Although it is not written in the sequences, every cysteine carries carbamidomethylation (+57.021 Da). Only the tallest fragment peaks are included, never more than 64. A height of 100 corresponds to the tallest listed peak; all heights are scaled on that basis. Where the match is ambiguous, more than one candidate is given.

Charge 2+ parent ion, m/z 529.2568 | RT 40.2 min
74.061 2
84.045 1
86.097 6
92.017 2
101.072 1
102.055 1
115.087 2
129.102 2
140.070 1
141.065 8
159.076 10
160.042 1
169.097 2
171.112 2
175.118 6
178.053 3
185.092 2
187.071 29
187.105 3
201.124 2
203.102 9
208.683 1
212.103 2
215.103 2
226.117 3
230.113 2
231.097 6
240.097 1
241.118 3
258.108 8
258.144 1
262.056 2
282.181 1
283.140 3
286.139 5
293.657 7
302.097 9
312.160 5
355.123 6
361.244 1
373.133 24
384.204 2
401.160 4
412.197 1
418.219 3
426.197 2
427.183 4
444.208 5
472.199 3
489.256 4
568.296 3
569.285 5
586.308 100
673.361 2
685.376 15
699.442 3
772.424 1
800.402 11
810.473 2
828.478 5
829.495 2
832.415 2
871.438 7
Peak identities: 175.118: y1 +R | 418.219: y3 +GW | 489.256: y4 +A | 586.308: y5 +P | 293.657: y5²⁺ | 685.376: y6 +V | 800.402: y7 +D | 871.438: y8 +A | 187.071: b2 +AD | 258.108: b3 +A | 373.133: b4 +D | 472.199: b5 +V | 569.285: y5-NH3 | 240.097: b3-H2O | 355.123: b4-H2O | 159.076: a2 | 230.113: a3 | 444.208: a5 | 169.097: internal PA | 187.105: internal DV-CO | 215.103: internal DV | 226.117: internal PAG | 286.139: internal ADV | 302.097: internal DAD | 412.197: internal PAGW
First choice: ADADVPAGWR 99%
Modifications: none
Bonds covered: 7 of 9
Observed mass: 1056.499 Da
Order taken from the database: A1-D2, G8-W9

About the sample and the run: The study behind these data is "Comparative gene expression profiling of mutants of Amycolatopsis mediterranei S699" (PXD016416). The specimen is from Amycolatopsis mediterranei S699. Proteome profiling compares wild type Amycolatopsis mediterranei S699 with the mutant DCO#34, which produces 24-desmethylrifamycin B, at 42 h and 96 h of growth to study how rifamycin and its analog are made. A strain that does not produce the analog serves as negative control. Sample conditions: material: cells. Peptides were generated by digestion with trypsin. Note that the instrument was Q Exactive.